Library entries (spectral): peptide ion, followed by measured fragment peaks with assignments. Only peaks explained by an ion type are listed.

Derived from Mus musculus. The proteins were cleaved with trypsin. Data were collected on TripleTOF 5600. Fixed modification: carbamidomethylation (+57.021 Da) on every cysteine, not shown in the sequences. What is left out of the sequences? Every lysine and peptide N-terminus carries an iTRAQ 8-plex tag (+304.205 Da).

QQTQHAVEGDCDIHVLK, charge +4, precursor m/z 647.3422
110.069, 100 H immonium
209.103, 19 int(HA)
237.131, 10 int(HV)
305.210, 21 y5³⁺
350.216, 10 int(IHV)
400.763, 10 y4²⁺
433.267, 39 b1
448.111, 7 int(GDCD)
451.317, 36 y1
457.305, 6 y5²⁺
464.245, 27 b5²⁺
533.323, 9 a2
549.296, 6 b7²⁺
561.320, 21 b2
564.399, 56 y2
634.381, 8 a3
641.972, 6 b14³⁺
644.360, 12 b3-H2O
662.380, 19 b3
663.467, 34 y3
745.396, 15 y10²⁺
762.434, 16 a4
772.419, 21 b4-H2O
790.427, 50 b4
800.526, 15 y4
837.368, 21 b12²⁺
893.926, 8 b13²⁺
927.489, 22 b5
998.529, 24 b6
1097.598, 6 b7
1226.641, 12 b8
1398.683, 19 b10
1588.838, 11 y11
1659.875, 10 y12
Probability: 99%

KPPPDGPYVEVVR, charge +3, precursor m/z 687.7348
175.116, 12 y1
229.116, 3 int(VE)
257.160, 4 y2-NH3
261.122, 3 int(PY)
274.187, 2 y2
310.138, 10 int(PPD)
318.143, 5 int(GPY)
367.159, 4 int(PPDG)
369.257, 30 b1²⁺
373.255, 6 y3
417.778, 5 b2²⁺
489.234, 3 int(PYVE)
502.296, 7 y4
530.223, 2 int(PDGPY)
572.351, 2 b5²⁺
601.357, 5 y5
629.290, 2 int(PDGPYV)
709.511, 9 a1
737.501, 22 b1
764.445, 3 y6
834.580, 3 b2
900.496, 2 y8-H2O
901.480, 4 y8-NH3
918.507, 100 y8
1016.517, 2 y9-NH3
1033.529, 16 y9
1112.560, 2 y10-H2O
1130.586, 36 y10
1209.630, 4 y11-H2O
1227.636, 22 y11
1306.692, 3 y12-H2O
1307.663, 3 y12-NH3
1324.688, 65 y12
2061.182, 10 precursor
Probability: 99%

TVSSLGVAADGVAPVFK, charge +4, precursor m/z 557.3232
406.253, 13 b1
451.315, 100 y1
477.335, 8 a2
505.331, 8 b2
592.362, 13 b3
598.387, 21 y2
631.359, 10 y10-NH3²⁺
661.383, 20 b4-H2O
679.397, 13 b4
697.452, 8 y3
794.505, 20 y4
849.492, 26 b6
865.553, 8 y5
948.586, 8 b7
Probability: 90%

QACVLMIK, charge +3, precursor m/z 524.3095
101.071, 4 Q immonium
104.053, 8 M immonium
305.208, 22 cleaved tag
405.277, 10 a1
433.268, 96 b1
451.314, 100 y1
504.305, 8 b2
564.396, 52 y2
636.336, 26 a3
647.309, 5 b3-NH3
664.335, 91 b3
695.434, 26 y3
735.410, 17 a4
763.400, 60 b4
808.514, 13 y4
848.486, 8 a5
876.483, 34 b5
1007.524, 8 b6
Probability: 99%

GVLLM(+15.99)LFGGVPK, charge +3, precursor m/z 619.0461
305.212, 32 cleaved tag
362.228, 32 b1
433.303, 45 a2
451.315, 52 y1
461.300, 78 b2
548.365, 60 y2
574.380, 100 b3
687.470, 47 b4
704.458, 11 y4
761.485, 21 y5
770.501, 19 b5-CH4SO
834.496, 71 b5
947.573, 22 b6
Probability: 99%